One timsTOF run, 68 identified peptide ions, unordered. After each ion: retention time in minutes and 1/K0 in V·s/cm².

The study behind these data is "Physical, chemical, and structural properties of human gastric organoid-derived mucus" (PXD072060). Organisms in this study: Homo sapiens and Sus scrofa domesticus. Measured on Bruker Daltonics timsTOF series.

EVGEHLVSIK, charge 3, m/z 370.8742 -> 1/K0 0.734, RT 22.7 min
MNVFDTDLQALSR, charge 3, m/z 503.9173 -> 1/K0 0.764, RT 48.4 min
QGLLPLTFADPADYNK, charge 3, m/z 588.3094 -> 1/K0 0.867, RT 54.6 min
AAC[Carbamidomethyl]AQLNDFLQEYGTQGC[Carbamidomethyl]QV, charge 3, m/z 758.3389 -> 1/K0 0.922, RT 50.1 min
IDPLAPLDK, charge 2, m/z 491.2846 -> 1/K0 0.781, RT 35.7 min
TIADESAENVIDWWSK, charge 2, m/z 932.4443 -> 1/K0 1.076, RT 54.0 min
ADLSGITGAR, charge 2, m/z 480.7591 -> 1/K0 0.781, RT 19.5 min
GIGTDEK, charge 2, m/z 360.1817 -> 1/K0 0.711, RT 2.7 min
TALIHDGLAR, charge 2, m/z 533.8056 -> 1/K0 0.823, RT 19.9 min
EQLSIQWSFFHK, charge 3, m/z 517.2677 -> 1/K0 0.795, RT 50.5 min
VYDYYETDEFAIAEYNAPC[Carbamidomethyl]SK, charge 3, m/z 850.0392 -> 1/K0 0.969, RT 46.1 min
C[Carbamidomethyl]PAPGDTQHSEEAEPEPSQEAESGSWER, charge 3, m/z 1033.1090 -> 1/K0 0.980, RT 25.3 min
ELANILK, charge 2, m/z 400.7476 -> 1/K0 0.722, RT 25.7 min
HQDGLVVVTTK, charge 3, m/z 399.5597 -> 1/K0 0.701, RT 18.3 min
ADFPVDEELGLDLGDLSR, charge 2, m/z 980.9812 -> 1/K0 1.119, RT 58.6 min
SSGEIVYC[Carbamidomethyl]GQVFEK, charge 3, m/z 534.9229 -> 1/K0 0.783, RT 32.5 min
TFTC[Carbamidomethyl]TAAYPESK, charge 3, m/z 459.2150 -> 1/K0 0.732, RT 20.2 min
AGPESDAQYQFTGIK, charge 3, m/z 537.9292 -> 1/K0 0.745, RT 30.7 min
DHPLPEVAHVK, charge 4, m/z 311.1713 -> 1/K0 0.655, RT 18.9 min
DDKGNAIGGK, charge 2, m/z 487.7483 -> 1/K0 0.806, RT 2.2 min
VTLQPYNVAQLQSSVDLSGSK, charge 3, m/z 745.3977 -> 1/K0 0.947, RT 47.6 min
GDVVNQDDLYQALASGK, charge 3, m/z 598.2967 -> 1/K0 0.812, RT 42.4 min
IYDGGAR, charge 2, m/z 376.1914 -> 1/K0 0.719, RT 4.6 min
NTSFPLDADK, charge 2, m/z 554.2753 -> 1/K0 0.811, RT 23.1 min
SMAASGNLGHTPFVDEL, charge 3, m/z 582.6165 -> 1/K0 0.778, RT 46.3 min
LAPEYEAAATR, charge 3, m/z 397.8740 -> 1/K0 0.707, RT 18.4 min
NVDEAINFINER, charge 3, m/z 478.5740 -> 1/K0 0.770, RT 39.2 min
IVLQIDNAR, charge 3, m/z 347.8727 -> 1/K0 0.693, RT 26.6 min
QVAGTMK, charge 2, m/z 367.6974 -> 1/K0 0.715, RT 2.8 min
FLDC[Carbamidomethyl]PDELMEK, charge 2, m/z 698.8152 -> 1/K0 0.935, RT 36.5 min
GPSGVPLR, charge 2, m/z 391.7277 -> 1/K0 0.732, RT 13.4 min
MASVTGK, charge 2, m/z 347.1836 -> 1/K0 0.707, RT 3.7 min
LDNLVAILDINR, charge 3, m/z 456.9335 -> 1/K0 0.746, RT 55.2 min
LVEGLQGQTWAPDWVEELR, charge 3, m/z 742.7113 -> 1/K0 0.865, RT 60.6 min
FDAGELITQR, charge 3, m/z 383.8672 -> 1/K0 0.700, RT 33.2 min
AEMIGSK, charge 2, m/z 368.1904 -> 1/K0 0.706, RT 5.7 min
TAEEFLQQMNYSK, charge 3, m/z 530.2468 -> 1/K0 0.752, RT 36.3 min
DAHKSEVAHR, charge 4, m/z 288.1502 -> 1/K0 0.632, RT 1.8 min
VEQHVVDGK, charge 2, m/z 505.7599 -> 1/K0 0.815, RT 4.8 min
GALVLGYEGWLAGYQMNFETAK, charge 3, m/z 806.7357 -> 1/K0 1.004, RT 67.0 min
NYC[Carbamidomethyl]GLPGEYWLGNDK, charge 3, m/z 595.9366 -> 1/K0 0.836, RT 44.1 min
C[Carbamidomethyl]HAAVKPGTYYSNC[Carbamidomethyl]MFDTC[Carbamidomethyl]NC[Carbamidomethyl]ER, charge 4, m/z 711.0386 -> 1/K0 0.818, RT 31.1 min
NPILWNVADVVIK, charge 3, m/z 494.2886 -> 1/K0 0.756, RT 59.6 min
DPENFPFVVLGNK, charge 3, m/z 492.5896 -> 1/K0 0.753, RT 50.8 min
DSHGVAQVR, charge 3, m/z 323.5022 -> 1/K0 0.668, RT 5.0 min
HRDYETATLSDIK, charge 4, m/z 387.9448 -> 1/K0 0.712, RT 22.6 min
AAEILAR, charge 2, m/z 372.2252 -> 1/K0 0.702, RT 12.0 min
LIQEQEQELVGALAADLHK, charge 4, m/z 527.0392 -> 1/K0 0.786, RT 59.2 min
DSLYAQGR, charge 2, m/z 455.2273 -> 1/K0 0.773, RT 9.2 min
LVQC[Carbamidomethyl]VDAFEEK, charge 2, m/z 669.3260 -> 1/K0 0.902, RT 27.8 min
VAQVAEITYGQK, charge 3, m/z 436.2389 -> 1/K0 0.745, RT 23.5 min
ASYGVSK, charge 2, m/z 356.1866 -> 1/K0 0.712, RT 4.4 min
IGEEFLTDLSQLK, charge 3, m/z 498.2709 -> 1/K0 0.750, RT 54.7 min
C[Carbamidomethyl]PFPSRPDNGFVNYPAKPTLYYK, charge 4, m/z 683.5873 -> 1/K0 0.924, RT 43.3 min
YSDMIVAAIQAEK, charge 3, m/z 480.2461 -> 1/K0 0.789, RT 41.5 min
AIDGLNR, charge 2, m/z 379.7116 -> 1/K0 0.720, RT 10.9 min
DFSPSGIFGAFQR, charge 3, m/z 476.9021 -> 1/K0 0.773, RT 54.9 min
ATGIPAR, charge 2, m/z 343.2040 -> 1/K0 0.691, RT 7.5 min
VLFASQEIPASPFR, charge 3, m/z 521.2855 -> 1/K0 0.828, RT 48.2 min
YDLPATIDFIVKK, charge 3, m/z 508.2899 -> 1/K0 0.801, RT 52.1 min
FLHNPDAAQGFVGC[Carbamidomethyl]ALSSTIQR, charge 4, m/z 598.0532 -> 1/K0 0.867, RT 48.2 min
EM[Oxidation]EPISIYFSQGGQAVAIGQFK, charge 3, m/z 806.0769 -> 1/K0 1.001, RT 60.1 min
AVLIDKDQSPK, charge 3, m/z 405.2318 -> 1/K0 0.707, RT 13.8 min
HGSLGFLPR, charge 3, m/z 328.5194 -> 1/K0 0.697, RT 27.0 min
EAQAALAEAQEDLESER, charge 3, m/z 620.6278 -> 1/K0 0.831, RT 37.0 min
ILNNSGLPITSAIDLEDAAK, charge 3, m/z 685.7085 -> 1/K0 0.870, RT 52.9 min
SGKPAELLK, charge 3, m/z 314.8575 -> 1/K0 0.680, RT 12.0 min
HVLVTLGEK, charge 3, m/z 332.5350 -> 1/K0 0.671, RT 20.0 min